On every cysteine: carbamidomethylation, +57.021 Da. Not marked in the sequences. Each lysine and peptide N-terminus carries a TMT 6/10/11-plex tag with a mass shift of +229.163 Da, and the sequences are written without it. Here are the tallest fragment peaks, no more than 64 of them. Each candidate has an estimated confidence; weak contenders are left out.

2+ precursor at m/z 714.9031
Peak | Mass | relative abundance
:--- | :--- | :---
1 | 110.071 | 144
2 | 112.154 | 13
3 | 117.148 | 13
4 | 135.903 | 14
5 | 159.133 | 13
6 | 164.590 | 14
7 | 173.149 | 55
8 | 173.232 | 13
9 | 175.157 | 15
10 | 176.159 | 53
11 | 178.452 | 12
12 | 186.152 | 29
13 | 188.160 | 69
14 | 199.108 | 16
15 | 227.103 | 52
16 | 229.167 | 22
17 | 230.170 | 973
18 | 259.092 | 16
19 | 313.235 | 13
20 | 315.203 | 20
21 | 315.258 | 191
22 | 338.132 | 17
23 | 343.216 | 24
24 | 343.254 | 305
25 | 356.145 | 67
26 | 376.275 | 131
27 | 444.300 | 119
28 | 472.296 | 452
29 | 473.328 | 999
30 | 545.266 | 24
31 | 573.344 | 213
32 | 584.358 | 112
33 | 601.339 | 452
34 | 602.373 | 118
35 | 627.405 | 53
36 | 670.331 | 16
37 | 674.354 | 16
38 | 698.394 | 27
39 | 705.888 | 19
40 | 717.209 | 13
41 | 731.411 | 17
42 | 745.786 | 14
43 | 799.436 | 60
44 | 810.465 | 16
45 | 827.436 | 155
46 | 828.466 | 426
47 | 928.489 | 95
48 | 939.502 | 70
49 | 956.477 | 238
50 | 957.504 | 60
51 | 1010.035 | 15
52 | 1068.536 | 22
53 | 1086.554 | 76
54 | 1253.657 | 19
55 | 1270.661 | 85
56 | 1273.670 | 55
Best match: LEEPEEPK (99%)
PTMs: only the fixed ones
Formula: C58[13C]8H107N11[15N]2O21
Calculated mass: 1427.7914 Da
Error: +0.2 ppm
Matched intensity: 86%
Protein: Eukaryotic translation initiation factor 3 subunit J (EIF3J, O75822)
Neutral mass: 1427.792 Da
Order not fixed by the main ion series: none
Peak identities:
y1+: 376.275
y2+: 473.328
y3+: 602.373
y4+: 731.411
y5+: 828.466
y6+: 957.504
y7+: 1086.554
b1+: 343.254
b2+: 472.296
b3+: 601.339
b4+: 698.394
b5+: 827.436
b6+: 956.477
y3-H2O+: 584.358
y6-H2O+: 939.502
y7-H2O+: 1068.536
a1+: 315.258
a2+: 444.300
a3+: 573.344
a5+: 799.436
a6+: 928.489
internal EP-CO: 199.108
internal EP: 227.103
internal EE: 259.092
internal EEP-H2O: 338.132
internal EEP: 356.145
tag ion: 230.170

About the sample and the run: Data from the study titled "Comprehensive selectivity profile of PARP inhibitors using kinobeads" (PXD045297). This sample is of Homo sapiens origin. Recorded for this sample: material: lysate mix of HEK293, K-562, HepG2 cells and placenta; method: kinobeads pull-down, TMT labelled. The peptides result from digestion with trypsin.